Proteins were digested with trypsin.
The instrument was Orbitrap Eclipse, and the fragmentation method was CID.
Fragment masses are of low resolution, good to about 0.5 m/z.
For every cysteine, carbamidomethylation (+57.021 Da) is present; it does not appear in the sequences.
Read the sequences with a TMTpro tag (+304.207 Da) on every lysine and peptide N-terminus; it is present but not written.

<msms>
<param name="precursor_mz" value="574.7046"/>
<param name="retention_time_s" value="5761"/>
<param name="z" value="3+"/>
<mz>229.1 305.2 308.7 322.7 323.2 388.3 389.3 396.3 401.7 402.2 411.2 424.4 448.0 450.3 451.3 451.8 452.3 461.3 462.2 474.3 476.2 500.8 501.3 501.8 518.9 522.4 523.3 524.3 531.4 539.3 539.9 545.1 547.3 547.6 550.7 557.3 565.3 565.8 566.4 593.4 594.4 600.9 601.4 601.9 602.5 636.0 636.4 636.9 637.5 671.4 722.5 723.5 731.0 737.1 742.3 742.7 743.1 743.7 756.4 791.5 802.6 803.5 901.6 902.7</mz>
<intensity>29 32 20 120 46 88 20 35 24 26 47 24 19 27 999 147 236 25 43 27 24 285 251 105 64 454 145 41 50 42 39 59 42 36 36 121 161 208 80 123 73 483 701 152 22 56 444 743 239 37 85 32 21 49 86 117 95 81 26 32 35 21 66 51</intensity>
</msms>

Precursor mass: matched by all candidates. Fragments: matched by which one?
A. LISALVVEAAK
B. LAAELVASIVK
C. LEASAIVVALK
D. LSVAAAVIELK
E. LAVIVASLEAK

A, which is LISALVVEAAK.

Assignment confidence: confident
Labelled peaks:
y1 451.3
b7 2+ 500.8
y2 522.4
y2 isotope 523.3
b2 531.4
b8 2+ 565.8
y3 593.4
b9 2+ 600.9
b10 2+ 636.9
b4-H2O 671.4
y4 722.5
y4 isotope 723.5
b5 802.6
b5 isotope 803.5
b6 901.6